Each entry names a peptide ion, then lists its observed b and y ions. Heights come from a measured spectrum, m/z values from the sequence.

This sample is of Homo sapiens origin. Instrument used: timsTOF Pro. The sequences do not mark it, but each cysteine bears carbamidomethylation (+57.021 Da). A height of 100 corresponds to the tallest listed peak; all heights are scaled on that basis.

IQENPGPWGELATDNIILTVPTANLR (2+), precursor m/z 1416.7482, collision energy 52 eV
[
mz 574.331 intens 29 (y5)
mz 639.310 intens 62 (b6)
mz 671.383 intens 100 (y6)
mz 770.452 intens 59 (y7)
mz 871.500 intens 18 (y8)
mz 922.442 intens 82 (b8)
mz 979.463 intens 62 (b9)
mz 984.584 intens 17 (y9)
mz 1097.668 intens 32 (y10)
mz 1540.869 intens 62 (y14)
]

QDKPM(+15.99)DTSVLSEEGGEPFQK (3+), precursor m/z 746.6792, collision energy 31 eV
[
mz 275.171 intens 41 (y2)
mz 422.240 intens 27 (y3)
mz 460.195 intens 75 (b8++)
mz 469.241 intens 37 (b4)
mz 509.729 intens 67 (b9++)
mz 510.735 intens 63 (y9++)
mz 519.293 intens 83 (y4)
mz 554.251 intens 31 (y10++)
mz 566.271 intens 51 (b10++)
mz 609.787 intens 69 (b11++)
mz 610.793 intens 47 (y11++)
mz 616.276 intens 7 (b5)
mz 648.335 intens 42 (y5)
mz 674.308 intens 48 (b12++)
mz 703.844 intens 32 (y13++)
mz 705.357 intens 27 (y6)
mz 731.303 intens 31 (b6)
mz 738.830 intens 34 (b13++)
mz 762.378 intens 95 (y7)
mz 767.341 intens 30 (b14++)
mz 795.851 intens 43 (b15++)
mz 860.373 intens 38 (b16++)
mz 891.421 intens 100 (y8)
mz 919.383 intens 38 (b8)
mz 1018.451 intens 45 (b9)
mz 1020.463 intens 38 (y9)
mz 1046.462 intens 44 (b19++)
mz 1107.495 intens 25 (y10)
mz 1131.535 intens 29 (b10)
mz 1220.579 intens 31 (y11)
]

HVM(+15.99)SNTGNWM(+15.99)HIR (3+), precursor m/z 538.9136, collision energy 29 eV
[
mz 237.135 intens 61 (b2)
mz 288.203 intens 66 (y2)
mz 343.650 intens 86 (b6++)
mz 379.692 intens 54 (y5++)
mz 384.170 intens 50 (b3)
mz 425.262 intens 89 (y3)
mz 465.224 intens 56 (y7++)
mz 471.202 intens 64 (b4)
mz 522.222 intens 48 (b9++)
mz 572.297 intens 100 (y4)
mz 585.245 intens 27 (b5)
mz 686.293 intens 62 (b6)
mz 689.803 intens 39 (y11++)
mz 739.337 intens 42 (y12++)
mz 743.314 intens 60 (b7)
mz 758.377 intens 38 (y5)
mz 857.357 intens 43 (b8)
mz 872.420 intens 53 (y6)
mz 929.441 intens 51 (y7)
mz 1030.489 intens 49 (y8)
mz 1043.436 intens 56 (b9)
mz 1144.532 intens 10 (y9)
]

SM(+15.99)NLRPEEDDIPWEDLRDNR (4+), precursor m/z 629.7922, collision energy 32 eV
[
mz 235.075 intens 20 (b2)
mz 289.162 intens 45 (y2)
mz 309.655 intens 30 (b5++)
mz 337.191 intens 21 (y5++)
mz 349.118 intens 31 (b3)
mz 459.225 intens 17 (y7++)
mz 462.202 intens 13 (b4)
mz 487.224 intens 32 (b8++)
mz 544.737 intens 23 (b9++)
mz 552.265 intens 25 (y8++)
mz 560.290 intens 12 (y4)
mz 600.791 intens 100 (y9++)
mz 602.251 intens 17 (b10++)
mz 618.303 intens 15 (b5)
mz 657.333 intens 22 (y10++)
mz 673.374 intens 16 (y5)
mz 714.847 intens 20 (y11++)
mz 715.356 intens 13 (b6)
mz 772.360 intens 25 (y12++)
mz 836.882 intens 15 (y13++)
mz 844.398 intens 6 (b7)
mz 901.403 intens 18 (y14++)
mz 949.929 intens 15 (y15++)
mz 973.441 intens 6 (b8)
mz 1084.522 intens 4 (y17++)
mz 1088.468 intens 10 (b9)
mz 1103.523 intens 7 (y8)
mz 1203.495 intens 17 (b10)
mz 1316.579 intens 3 (b11)
]

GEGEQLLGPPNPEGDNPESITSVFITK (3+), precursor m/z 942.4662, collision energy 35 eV
[
mz 248.160 intens 27 (y2)
mz 361.245 intens 16 (y3)
mz 373.135 intens 17 (b4)
mz 454.776 intens 26 (y8++)
mz 501.194 intens 12 (b5)
mz 508.313 intens 26 (y4)
mz 607.381 intens 13 (y5)
mz 611.340 intens 59 (y11++)
mz 614.278 intens 24 (b6)
mz 668.361 intens 20 (y12++)
mz 694.413 intens 22 (y6)
mz 727.362 intens 100 (b7)
mz 754.386 intens 11 (y14++)
mz 784.384 intens 35 (b8)
mz 795.461 intens 20 (y7)
mz 867.433 intens 32 (y16++)
mz 908.545 intens 16 (y8)
mz 972.981 intens 12 (y18++)
mz 978.489 intens 14 (b10)
mz 995.577 intens 15 (y9)
mz 1021.508 intens 25 (y19++)
mz 1050.018 intens 37 (y20++)
mz 1092.532 intens 27 (b11)
mz 1106.560 intens 15 (y21++)
mz 1124.620 intens 13 (y10)
mz 1163.102 intens 15 (y22++)
mz 1221.672 intens 13 (y11)
mz 1227.132 intens 13 (y23++)
mz 1318.627 intens 3 (b13)
mz 1375.649 intens 11 (b14)
mz 1604.719 intens 6 (b16)
]

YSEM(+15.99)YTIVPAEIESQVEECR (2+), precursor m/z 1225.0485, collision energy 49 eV
[
mz 335.150 intens 33 (y2)
mz 380.145 intens 40 (b3)
mz 593.235 intens 65 (y4)
mz 690.244 intens 100 (b5)
mz 791.292 intens 65 (b6)
mz 904.376 intens 80 (b7)
mz 907.394 intens 12 (y7)
mz 1003.444 intens 52 (b8)
mz 1036.436 intens 26 (y8)
mz 1149.521 intens 15 (y9)
mz 1300.577 intens 33 (b11)
mz 1446.653 intens 32 (y12)
mz 1545.721 intens 26 (y13)
]

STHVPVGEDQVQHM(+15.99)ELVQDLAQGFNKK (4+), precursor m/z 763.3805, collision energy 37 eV
[
mz 275.208 intens 22 (y2)
mz 326.146 intens 75 (b3)
mz 361.203 intens 42 (y6++)
mz 389.251 intens 35 (y3)
mz 396.722 intens 28 (y7++)
mz 404.203 intens 27 (b8++)
mz 425.214 intens 100 (b4)
mz 525.746 intens 23 (b10++)
mz 574.807 intens 79 (y10++)
mz 575.280 intens 25 (b11++)
mz 593.341 intens 28 (y5)
mz 621.336 intens 13 (b6)
mz 624.341 intens 28 (y11++)
mz 678.357 intens 4 (b7)
mz 680.883 intens 14 (y12++)
mz 721.399 intens 39 (y6)
mz 745.404 intens 10 (y13++)
mz 781.357 intens 20 (b14++)
mz 792.436 intens 17 (y7)
mz 807.400 intens 28 (b8)
mz 845.878 intens 16 (b15++)
mz 887.451 intens 28 (y15++)
mz 902.420 intens 33 (b16++)
mz 905.520 intens 20 (y8)
mz 922.427 intens 4 (b9)
mz 951.481 intens 18 (y16++)
mz 951.954 intens 17 (b17++)
mz 1015.984 intens 27 (b18++)
mz 1020.547 intens 4 (y9)
mz 1050.485 intens 24 (b10)
mz 1073.497 intens 20 (b19++)
mz 1148.606 intens 27 (y10)
mz 1149.553 intens 4 (b11)
mz 1215.590 intens 31 (y21++)
mz 1247.674 intens 4 (y11)
mz 1489.801 intens 4 (y13)
]

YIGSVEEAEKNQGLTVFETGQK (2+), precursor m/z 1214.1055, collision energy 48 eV
[
mz 332.193 intens 100 (y3)
mz 421.208 intens 30 (b4)
mz 433.241 intens 61 (y4)
mz 562.283 intens 68 (y5)
mz 649.319 intens 11 (b6)
mz 709.352 intens 59 (y6)
mz 778.362 intens 50 (b7)
mz 808.420 intens 63 (y7)
mz 909.468 intens 26 (y8)
mz 978.441 intens 67 (b9)
mz 1321.675 intens 37 (y12)
]

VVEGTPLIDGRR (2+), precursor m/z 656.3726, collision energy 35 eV
[
mz 199.144 intens 64 (b2)
mz 328.187 intens 71 (b3)
mz 385.208 intens 46 (b4)
mz 388.242 intens 90 (y3)
mz 486.256 intens 51 (b5)
mz 503.268 intens 79 (y4)
mz 583.309 intens 12 (b6)
mz 616.353 intens 100 (y5)
mz 729.437 intens 53 (y6)
mz 809.477 intens 83 (b8)
mz 826.489 intens 48 (y7)
mz 927.537 intens 53 (y8)
mz 984.559 intens 56 (y9)
mz 1113.601 intens 59 (y10)
]

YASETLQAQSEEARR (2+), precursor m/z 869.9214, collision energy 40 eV
[
mz 322.140 intens 46 (b3)
mz 402.257 intens 100 (y3)
mz 531.300 intens 11 (y4)
mz 552.230 intens 76 (b5)
mz 665.314 intens 49 (b6)
mz 864.410 intens 66 (b8)
mz 875.433 intens 46 (y7)
mz 946.470 intens 28 (y8)
mz 992.468 intens 56 (b9)
mz 1074.529 intens 37 (y9)
]

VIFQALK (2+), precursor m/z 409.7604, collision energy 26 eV
[
mz 260.197 intens 88 (y2)
mz 331.234 intens 77 (y3)
mz 459.293 intens 81 (y4)
mz 559.324 intens 55 (b5)
mz 606.361 intens 100 (y5)
mz 719.445 intens 25 (y6)
]

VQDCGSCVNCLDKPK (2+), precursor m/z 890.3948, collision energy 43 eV
[
mz 228.134 intens 100 (b2)
mz 244.166 intens 59 (y2)
mz 343.161 intens 84 (b3)
mz 372.261 intens 26 (y3)
mz 487.287 intens 78 (y4)
mz 503.192 intens 51 (b4)
mz 560.213 intens 30 (b5)
mz 600.372 intens 57 (y5)
mz 647.245 intens 53 (b6)
mz 760.402 intens 72 (y6)
mz 807.276 intens 36 (b7)
mz 874.445 intens 70 (y7)
mz 973.514 intens 42 (y8)
mz 1220.576 intens 35 (y10)
mz 1277.598 intens 31 (y11)
mz 1408.529 intens 57 (b12)
mz 1437.628 intens 26 (y12)
mz 1552.655 intens 42 (y13)
]

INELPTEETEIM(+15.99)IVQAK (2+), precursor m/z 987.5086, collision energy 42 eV
[
mz 218.150 intens 8 (y2)
mz 228.134 intens 12 (b2)
mz 346.208 intens 21 (y3)
mz 357.177 intens 100 (b3)
mz 445.277 intens 21 (y4)
mz 470.261 intens 53 (b4)
mz 558.361 intens 11 (y5)
mz 567.314 intens 8 (b5)
mz 668.361 intens 8 (b6)
mz 705.396 intens 12 (y6)
mz 797.404 intens 5 (b7)
mz 818.480 intens 14 (y7)
mz 926.447 intens 7 (b8)
mz 947.523 intens 10 (y8)
mz 1048.571 intens 11 (y9)
mz 1156.537 intens 11 (b10)
mz 1177.613 intens 8 (y10)
mz 1269.621 intens 7 (b11)
mz 1306.656 intens 14 (y11)
mz 1504.756 intens 14 (y13)
]